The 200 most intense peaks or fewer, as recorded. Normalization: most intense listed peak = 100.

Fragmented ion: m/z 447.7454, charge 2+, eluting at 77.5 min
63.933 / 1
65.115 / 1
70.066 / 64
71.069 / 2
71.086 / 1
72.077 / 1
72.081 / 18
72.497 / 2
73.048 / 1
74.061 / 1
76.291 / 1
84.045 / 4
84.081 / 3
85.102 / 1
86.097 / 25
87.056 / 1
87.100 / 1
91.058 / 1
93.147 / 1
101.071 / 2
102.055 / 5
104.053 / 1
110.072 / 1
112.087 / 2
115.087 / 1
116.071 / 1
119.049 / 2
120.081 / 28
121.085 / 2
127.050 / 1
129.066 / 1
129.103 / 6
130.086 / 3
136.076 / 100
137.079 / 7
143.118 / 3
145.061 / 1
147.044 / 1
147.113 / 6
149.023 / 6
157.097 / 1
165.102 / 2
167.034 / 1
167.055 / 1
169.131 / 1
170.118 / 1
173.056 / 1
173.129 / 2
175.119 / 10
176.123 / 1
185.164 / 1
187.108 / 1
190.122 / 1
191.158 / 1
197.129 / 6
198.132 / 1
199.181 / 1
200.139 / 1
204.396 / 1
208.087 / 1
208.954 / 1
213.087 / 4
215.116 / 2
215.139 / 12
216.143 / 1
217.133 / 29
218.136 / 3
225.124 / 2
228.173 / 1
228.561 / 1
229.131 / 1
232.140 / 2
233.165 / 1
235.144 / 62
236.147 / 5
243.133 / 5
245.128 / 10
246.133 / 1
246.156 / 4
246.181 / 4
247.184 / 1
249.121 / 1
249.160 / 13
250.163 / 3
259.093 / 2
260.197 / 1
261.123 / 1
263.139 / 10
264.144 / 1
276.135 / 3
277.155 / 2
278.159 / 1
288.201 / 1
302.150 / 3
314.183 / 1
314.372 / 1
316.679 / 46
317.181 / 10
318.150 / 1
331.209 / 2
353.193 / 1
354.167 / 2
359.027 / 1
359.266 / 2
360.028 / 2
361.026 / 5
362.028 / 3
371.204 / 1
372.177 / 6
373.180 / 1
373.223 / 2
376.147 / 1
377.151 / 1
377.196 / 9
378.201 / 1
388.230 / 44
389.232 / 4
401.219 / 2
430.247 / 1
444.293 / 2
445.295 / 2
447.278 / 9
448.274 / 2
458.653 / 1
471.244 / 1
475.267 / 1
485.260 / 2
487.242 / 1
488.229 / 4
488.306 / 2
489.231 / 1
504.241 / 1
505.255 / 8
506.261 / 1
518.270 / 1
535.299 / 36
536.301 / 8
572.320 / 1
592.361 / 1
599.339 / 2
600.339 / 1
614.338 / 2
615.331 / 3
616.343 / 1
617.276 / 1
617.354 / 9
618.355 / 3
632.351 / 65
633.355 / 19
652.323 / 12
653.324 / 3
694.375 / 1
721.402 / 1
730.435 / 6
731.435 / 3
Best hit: YVPFGVGR [99%]
Chemical formula: C43H63N11O10
Error: +0.3 ppm
Intensity explained: 65%
Cleavages seen: 6 of 7
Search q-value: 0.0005
Measured neutral mass: 893.476 Da
Peak labels:
imm. P 70.066
imm. P M+1 71.069
imm. V 72.081
imm. R-NH3 112.087
imm. F 120.081
imm. F M+1 121.085
internal GV-CO 129.103
imm. Y 136.076
imm. Y M+1 137.079
internal GV 157.097
internal VP-CO 169.131
y1 175.119
y1 M+1 176.123
internal VP 197.129
internal VP M+1 198.132
y2-NH3 215.116
y2 232.140
a2 235.144
a2 M+1 236.147
b2-H2O 245.128
b2-H2O M+1 246.133
b2 263.139
b2 M+1 264.144
internal PFG 302.150
y3-NH3 314.183
y6²⁺ 316.679
y6²⁺ M+1 317.181
y3 331.209
y4-NH3 371.204
y4 388.230
y4 M+1 389.232
internal VPFG 401.219
y5-NH3 518.270
y5 535.299
y5 M+1 536.301
y6 632.351
y6 M+1 633.355

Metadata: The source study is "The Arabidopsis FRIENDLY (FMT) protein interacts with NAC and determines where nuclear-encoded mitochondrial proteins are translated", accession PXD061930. The sample was obtained from Arabidopsis thaliana. Recorded for this sample: material: seedlings; time: 8 days growth, 6 h biotin labelling; medium: liquid medium; extract: streptavidin-purified biotinylated proteins, on-bead trypsin digest. Enzyme: trypsin. Analysis was carried out on Q Exactive Plus.